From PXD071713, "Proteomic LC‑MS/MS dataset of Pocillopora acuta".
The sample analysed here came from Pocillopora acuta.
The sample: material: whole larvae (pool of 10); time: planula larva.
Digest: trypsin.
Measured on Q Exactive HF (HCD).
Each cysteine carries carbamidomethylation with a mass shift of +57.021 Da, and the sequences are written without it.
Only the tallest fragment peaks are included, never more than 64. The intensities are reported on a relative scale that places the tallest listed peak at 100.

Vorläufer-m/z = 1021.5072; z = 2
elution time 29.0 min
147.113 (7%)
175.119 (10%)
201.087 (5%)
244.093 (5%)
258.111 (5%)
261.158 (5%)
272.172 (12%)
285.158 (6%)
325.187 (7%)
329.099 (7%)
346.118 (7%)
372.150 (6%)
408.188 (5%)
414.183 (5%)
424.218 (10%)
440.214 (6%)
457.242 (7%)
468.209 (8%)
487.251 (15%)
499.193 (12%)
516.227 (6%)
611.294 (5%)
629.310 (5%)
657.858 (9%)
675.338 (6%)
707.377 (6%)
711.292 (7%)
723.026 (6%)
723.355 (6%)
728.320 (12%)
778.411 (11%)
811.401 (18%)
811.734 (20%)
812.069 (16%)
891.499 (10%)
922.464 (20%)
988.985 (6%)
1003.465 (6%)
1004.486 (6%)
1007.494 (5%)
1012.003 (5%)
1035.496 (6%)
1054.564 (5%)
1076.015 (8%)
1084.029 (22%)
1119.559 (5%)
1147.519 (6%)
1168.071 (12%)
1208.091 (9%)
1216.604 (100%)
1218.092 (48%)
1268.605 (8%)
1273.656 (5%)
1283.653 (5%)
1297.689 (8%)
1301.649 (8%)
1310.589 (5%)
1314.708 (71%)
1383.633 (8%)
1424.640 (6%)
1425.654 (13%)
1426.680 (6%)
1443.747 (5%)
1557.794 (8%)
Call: AENGLNEPPVVGQEAIYNK
Probability correct: 0.90
PTMs: none
Theoretical neutral mass: 2041.0116 Da
Error: -5.8 ppm
Bonds covered: 9 of 18
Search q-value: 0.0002
Order taken from the database: A1-E2, N3-G4, P8-V11, G12-I16
Marked peaks: 147.113 -> y_1; 201.087 -> b_2; 261.158 -> y_2; 285.158 -> internal NGL; 372.150 -> b_4; 424.218 -> y_3; 468.209 -> b_5-NH3; 657.858 -> y_12²⁺; 711.292 -> b_7-NH3; 728.320 -> b_7; 922.464 -> y_8; 1297.689 -> y_12-NH3; 1314.708 -> y_12; 1443.747 -> y_13; 1557.794 -> y_14